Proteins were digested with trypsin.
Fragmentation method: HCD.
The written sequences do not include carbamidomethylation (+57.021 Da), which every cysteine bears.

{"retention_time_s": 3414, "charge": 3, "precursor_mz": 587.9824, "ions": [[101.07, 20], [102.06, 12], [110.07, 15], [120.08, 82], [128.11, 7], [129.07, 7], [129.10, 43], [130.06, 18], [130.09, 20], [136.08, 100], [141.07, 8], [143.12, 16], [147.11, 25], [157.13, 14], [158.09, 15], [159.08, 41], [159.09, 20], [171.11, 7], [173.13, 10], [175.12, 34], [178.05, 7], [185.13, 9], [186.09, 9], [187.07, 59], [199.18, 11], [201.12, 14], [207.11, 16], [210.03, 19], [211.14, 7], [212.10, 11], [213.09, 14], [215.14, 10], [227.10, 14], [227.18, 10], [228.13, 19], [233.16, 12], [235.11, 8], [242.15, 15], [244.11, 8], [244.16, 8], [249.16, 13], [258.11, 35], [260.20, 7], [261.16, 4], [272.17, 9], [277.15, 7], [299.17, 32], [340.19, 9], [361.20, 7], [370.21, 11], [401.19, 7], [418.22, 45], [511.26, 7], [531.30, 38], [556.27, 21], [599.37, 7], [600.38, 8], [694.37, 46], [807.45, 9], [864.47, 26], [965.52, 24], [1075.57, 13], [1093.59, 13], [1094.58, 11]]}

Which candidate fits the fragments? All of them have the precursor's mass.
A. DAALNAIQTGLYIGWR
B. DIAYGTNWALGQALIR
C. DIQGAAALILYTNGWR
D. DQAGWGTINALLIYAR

DAALNAIQTGLYIGWR, listed as A. Count the b and y ions that match: 12 for A, 2 for B, 4 for C and 1 for D.

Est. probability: 0.99
Explained peaks: imm. Q at 101.07 | imm. Y at 136.08 | int(GL-CO) at 143.12 | int(AL-CO) at 157.13 | y1-NH3 at 158.09 | a2 at 159.08 | imm. W at 159.09 | int(GL) at 171.11 | y1 at 175.12 | int(AL) at 185.13 | int(NA) at 186.09 | b2 at 187.07 | int(LN) at 228.13 | int(IQ) at 242.15 | int(GW) at 244.11 | int(LY-CO) at 249.16 | b3 at 258.11 | int(LY) at 277.15 | int(ALN) at 299.17 | y2 at 361.20 | int(AALN) at 370.21 | y3-NH3 at 401.19 | y3 at 418.22 | y4 at 531.30 | b6 at 556.27 | y5 at 694.37 | y6 at 807.45 | y7 at 864.47 | y8 at 965.52 | y9-H2O at 1075.57 | y9 at 1093.59